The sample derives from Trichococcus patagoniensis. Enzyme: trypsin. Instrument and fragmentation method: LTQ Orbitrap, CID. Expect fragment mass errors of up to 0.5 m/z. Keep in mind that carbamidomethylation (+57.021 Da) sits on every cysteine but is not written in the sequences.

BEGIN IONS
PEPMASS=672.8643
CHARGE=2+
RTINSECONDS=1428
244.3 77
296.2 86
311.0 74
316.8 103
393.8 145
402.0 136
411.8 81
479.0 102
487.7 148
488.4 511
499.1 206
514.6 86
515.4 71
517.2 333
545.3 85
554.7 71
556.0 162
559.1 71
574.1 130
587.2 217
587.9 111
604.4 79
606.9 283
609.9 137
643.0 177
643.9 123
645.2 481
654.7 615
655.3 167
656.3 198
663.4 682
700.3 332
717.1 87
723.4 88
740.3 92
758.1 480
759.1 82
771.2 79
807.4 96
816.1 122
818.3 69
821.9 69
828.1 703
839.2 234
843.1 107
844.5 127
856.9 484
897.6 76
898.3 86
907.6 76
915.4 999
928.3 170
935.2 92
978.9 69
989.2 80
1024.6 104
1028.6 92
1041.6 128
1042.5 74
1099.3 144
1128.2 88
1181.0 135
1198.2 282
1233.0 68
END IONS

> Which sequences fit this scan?
1. GGSDISGAIVANGVK [very high, 99%]

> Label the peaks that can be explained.
* 316.8 = b4
* 402.0 = a5
* 411.8 = b5-H2O
* 488.4 = y5
* 499.1 = b6-H2O
* 514.6 = y11^2
* 517.2 = b6
* 556.0 = b7-H2O
* 574.1 = b7
* 587.2 = y6
* 645.2 = b8
* 700.3 = y7
* 740.3 = b9-H2O
* 758.1 = b9
* 759.1 = b9 isotope
* 771.2 = y8
* 828.1 = y9
* 839.2 = b10-H2O
* 898.3 = y10-NH3
* 915.4 = y10
* 928.3 = b11
* 1028.6 = y11
* 1099.3 = b13

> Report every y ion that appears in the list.
y5, y6, y7, y8, y9, y10 and y11.

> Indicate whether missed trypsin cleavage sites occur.
Zero missed sites.